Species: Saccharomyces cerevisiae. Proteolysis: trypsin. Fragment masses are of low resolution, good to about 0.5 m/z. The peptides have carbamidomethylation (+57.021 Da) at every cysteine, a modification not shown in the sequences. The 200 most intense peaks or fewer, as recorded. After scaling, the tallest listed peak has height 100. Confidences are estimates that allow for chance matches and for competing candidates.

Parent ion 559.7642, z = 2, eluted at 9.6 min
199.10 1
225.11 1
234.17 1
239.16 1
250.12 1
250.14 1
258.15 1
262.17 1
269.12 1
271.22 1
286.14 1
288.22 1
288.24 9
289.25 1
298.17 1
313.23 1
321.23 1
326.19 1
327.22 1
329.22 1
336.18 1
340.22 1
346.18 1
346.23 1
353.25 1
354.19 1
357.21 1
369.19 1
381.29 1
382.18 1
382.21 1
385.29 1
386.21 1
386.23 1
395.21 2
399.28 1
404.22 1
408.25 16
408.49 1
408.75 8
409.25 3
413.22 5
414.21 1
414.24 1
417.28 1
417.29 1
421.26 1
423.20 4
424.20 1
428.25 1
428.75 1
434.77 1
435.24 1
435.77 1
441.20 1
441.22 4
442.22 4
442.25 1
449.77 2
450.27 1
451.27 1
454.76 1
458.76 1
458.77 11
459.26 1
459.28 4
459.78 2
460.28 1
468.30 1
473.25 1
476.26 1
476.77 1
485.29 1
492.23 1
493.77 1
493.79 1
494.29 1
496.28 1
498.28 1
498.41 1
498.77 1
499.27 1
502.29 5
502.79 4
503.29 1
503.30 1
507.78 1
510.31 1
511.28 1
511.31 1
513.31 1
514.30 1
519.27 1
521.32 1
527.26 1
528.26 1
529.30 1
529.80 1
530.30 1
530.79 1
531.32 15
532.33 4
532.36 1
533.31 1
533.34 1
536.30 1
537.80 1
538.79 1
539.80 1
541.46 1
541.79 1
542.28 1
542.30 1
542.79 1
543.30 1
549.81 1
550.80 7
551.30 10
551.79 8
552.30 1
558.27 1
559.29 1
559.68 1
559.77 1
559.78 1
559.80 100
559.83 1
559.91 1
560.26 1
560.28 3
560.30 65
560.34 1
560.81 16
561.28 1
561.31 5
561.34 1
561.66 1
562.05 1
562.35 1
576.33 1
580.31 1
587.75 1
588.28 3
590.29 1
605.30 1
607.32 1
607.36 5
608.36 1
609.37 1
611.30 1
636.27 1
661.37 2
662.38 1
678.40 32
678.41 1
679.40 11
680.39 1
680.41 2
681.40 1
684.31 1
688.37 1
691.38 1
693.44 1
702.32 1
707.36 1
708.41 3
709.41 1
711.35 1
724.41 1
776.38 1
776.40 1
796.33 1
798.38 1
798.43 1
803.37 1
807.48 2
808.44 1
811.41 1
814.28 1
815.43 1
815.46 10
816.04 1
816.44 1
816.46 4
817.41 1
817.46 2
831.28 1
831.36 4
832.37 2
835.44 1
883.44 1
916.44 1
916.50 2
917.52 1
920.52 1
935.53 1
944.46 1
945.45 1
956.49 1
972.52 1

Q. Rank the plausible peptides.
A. DSTHFNEIR
Estimated confidence: 99%

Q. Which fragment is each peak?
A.
- 271.22: y2-NH3
- 286.14: b3-H2O
- 288.24: y2
- 408.25: y6^2
- 413.22: a4
- 417.28: y3
- 423.20: b4-H2O
- 424.20: b4-H2O M+1
- 441.22: b4
- 458.77: y7^2
- 502.29: y8^2
- 514.30: y4-NH3
- 531.32: y4
- 532.33: y4 M+1
- 550.80: precursor-H2O^2
- 588.28: b5
- 661.37: y5-NH3
- 662.38: y5-NH3 M+1
- 678.40: y5
- 684.31: b6-H2O
- 702.32: b6
- 815.46: y6
- 831.36: b7
- 832.37: b7 M+1
- 916.50: y7
- 944.46: b8
- 945.45: b8 M+1